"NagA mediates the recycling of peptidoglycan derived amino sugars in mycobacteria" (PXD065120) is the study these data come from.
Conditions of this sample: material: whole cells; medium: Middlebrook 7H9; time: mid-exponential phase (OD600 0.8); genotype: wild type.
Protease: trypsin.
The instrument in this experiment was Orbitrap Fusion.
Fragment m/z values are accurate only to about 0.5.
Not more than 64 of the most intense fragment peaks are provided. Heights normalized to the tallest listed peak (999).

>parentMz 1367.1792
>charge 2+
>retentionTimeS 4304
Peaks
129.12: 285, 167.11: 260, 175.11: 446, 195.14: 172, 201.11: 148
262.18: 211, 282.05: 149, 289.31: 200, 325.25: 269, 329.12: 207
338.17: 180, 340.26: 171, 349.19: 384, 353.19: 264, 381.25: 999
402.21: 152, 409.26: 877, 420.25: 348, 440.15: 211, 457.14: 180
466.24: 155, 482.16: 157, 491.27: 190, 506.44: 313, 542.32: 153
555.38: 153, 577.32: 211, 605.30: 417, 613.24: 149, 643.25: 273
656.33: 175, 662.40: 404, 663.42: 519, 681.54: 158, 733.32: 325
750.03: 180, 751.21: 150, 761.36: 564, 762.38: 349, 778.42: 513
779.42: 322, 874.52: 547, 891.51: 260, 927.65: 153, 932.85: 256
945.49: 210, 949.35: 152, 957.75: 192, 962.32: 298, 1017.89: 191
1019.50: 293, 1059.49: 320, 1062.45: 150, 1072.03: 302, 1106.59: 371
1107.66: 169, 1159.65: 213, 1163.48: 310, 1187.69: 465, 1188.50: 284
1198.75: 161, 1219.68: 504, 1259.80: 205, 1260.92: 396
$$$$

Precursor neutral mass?
2732.344 Da [(m/z − 1.00728) × 2].

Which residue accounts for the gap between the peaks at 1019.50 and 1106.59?
A gap of 87.09 fits serine (S), residue mass 87.03.

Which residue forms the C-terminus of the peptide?
The residue is lysine (K).

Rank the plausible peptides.
#1 VDGHPVGVIANQPMVLSGAIDNEASDK | 99%

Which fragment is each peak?
262.18 y2+, 349.19 y3+, 420.25 y4+, 663.42 y6+, 778.42 y7+, 891.51 y8+, 1019.50 y10+, 1106.59 y11+, 1219.68 y12+, 1163.48 y23++, 409.26 b4+, 506.44 b5+, 605.30 b6+, 662.40 b7+, 761.36 b8+, 874.52 b9+, 1059.49 b11+, 1187.69 b12+, 129.12 y1-H2O+, 402.21 y4-H2O+, 927.65 b10-H2O+, 381.25 a4+, 577.32 a6+, 1159.65 a12+, 945.49 b10+ or y9-NH3+, 762.38 b8+ isotope, 779.42 y7+ isotope, 1107.66 y11+ isotope, 1188.50 b12+ isotope

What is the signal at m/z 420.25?
The signal at m/z 420.25 is annotated y4+: the last 4 residues (ASDK), charge 1+.

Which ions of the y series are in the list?
y2, y3, y4, y6, y7, y8, y10, y11, y12 and y23.

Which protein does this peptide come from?
Propionyl-CoA carboxylase beta chain (MSMEG_6391, A0R616), residues 315 to 341.